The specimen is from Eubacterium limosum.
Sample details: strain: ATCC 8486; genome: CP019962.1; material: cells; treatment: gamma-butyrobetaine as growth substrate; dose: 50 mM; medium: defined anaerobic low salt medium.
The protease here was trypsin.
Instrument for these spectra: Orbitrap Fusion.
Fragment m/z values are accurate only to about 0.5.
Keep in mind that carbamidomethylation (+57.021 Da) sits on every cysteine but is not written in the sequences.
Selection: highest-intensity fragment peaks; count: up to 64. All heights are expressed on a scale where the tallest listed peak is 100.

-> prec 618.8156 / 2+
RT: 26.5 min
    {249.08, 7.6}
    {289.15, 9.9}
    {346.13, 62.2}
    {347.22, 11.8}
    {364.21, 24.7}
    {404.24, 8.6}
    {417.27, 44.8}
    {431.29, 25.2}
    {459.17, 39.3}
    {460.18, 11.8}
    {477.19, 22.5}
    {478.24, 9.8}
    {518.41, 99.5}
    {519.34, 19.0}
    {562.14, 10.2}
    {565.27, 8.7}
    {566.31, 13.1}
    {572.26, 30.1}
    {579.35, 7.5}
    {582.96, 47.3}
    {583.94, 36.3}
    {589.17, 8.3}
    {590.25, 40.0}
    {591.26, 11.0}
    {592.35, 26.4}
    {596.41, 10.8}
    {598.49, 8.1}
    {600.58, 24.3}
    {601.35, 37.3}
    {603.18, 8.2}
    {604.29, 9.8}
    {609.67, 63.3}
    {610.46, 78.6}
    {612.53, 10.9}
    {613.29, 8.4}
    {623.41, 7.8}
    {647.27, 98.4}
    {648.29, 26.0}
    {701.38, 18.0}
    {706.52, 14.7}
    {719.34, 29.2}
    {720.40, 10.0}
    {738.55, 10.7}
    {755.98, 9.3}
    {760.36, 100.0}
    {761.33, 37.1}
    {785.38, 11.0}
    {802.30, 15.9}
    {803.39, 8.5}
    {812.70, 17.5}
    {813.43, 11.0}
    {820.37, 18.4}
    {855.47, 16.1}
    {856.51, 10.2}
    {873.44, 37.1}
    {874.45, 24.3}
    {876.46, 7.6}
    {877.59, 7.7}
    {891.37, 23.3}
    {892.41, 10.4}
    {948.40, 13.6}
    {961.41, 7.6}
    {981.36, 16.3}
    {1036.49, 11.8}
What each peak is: 289.15 [y2 +NR]; 346.13 [y3 +G]; 417.27 [y4 +A]; 518.41 [y5 +T]; 647.27 [y6 +E]; 760.36 [y7 +L]; 873.44 [y8 +I]; 1036.49 [y9 +Y]; 364.21 [b3 +EAY]; 477.19 [b4 +I]; 590.25 [b5 +L]; 719.34 [b6 +E]; 820.37 [b7 +T]; 891.37 [b8 +A]; 948.40 [b9 +G]; 855.47 [y8-H2O]; 459.17 [b4-H2O]; 572.26 [b5-H2O]; 701.38 [b6-H2O]; 802.30 [b7-H2O]; 609.67 [precursor-H2O++]; 460.18 [b4-H2O isotope]; 478.24 [b4 isotope]; 519.34 [y5 isotope]; 591.26 [b5 isotope]; 648.29 [y6 isotope]; 720.40 [b6 isotope]; 761.33 [y7 isotope]; 803.39 [b7-H2O isotope]; 856.51 [y8-H2O isotope]; 874.45 [y8 isotope]; 892.41 [b8 isotope]
Match: EAYILETAGNR
Probability correct: 0.99
Other contenders: none close
Modified residues: none | Molecular formula: C53H85N15O19 | Explained intensity: 65% | Backbone bonds with an ion: 8 of 10 | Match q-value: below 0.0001 | Order taken from the database: E1-A2, N10-R11